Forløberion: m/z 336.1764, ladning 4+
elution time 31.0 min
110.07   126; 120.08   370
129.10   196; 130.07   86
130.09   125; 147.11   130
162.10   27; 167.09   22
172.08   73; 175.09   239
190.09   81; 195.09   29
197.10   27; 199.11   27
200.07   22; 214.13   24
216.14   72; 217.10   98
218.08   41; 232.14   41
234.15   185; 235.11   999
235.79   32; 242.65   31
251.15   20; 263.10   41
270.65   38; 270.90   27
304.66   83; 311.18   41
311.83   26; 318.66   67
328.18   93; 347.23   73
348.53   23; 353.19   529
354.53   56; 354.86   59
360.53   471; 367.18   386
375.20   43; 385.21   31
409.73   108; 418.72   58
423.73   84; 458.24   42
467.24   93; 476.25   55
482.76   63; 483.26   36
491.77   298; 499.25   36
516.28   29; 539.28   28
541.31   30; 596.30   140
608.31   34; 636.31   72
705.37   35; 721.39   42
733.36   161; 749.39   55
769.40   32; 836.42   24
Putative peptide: DFPGRPMGHLSK
How sure: 0.99
Calculated monoisotopic mass: 1340.6659 Da
Cleavages seen: 8 of 11
Source protein: Rho GTPase-activating protein 7 (DLC1, Q96QB1)
Residues: 72-83
Observed mass: 1340.676 Da
Labelled peaks:
y1: 147.11
y2: 234.15
y3: 347.23
y4 2+: 242.65
y4 3+: 162.10
y5: 541.31
y7: 769.40
y7 2+: 385.21
y9 2+: 491.77
y9 3+: 328.18
y10 3+: 360.53
y10 4+: 270.65
b2: 263.10
y1-H2O: 129.10
y1-NH3: 130.09
y2-H2O: 216.14
y9-H2O 2+: 482.76
y9-NH3 2+: 483.26
a2: 235.11
internal GH-CO: 167.09
internal GH: 195.09
internal GR: 214.13
internal HL: 251.15
internal PGR: 311.18
internal PGRPM: 539.28
internal PGRPMG: 596.30
imm. H: 110.07
imm. F: 120.08
y10 4+ isotope: 270.90

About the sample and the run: Organism of origin: Homo sapiens. Digest: trypsin. These are HCD spectra.